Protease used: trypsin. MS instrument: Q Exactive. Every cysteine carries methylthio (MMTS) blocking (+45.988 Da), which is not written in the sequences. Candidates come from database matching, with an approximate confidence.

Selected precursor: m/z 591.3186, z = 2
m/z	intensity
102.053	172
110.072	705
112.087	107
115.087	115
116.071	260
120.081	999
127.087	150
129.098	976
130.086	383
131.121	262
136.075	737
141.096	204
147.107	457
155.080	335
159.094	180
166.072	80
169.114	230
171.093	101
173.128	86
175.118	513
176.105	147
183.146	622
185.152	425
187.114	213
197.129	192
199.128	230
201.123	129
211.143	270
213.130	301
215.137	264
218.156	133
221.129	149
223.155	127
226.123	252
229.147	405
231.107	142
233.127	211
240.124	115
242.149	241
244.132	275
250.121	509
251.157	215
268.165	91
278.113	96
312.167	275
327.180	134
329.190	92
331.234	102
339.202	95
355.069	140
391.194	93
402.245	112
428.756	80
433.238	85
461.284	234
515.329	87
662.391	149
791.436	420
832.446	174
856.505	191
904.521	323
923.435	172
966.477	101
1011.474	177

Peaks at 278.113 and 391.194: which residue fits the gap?
That is a gap of 113.081, so it matches leucine or isoleucine (L/I) (residue mass 113.084).

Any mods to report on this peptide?
No, none to report.

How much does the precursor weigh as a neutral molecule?
1180.623 Da; that is (m/z − 1.00728) times 2.

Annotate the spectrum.
y1 (175.118); y3 (402.245); y4 (515.329); y5 (662.391); y6 (791.436); y7 (904.521); b2 (278.113); b3 (391.194); a2 (250.121); imm(E) (102.053); imm(R-NH3) (112.087); imm(F) (120.081); imm(Y) (136.075)

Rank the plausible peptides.
NYIEFLNLR (prob. 99%)

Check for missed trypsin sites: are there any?
Missed sites: 0.

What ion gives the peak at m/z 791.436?
Assignment for m/z 791.436: y6, i.e. the last 6 residues (EFLNLR), charge 1+.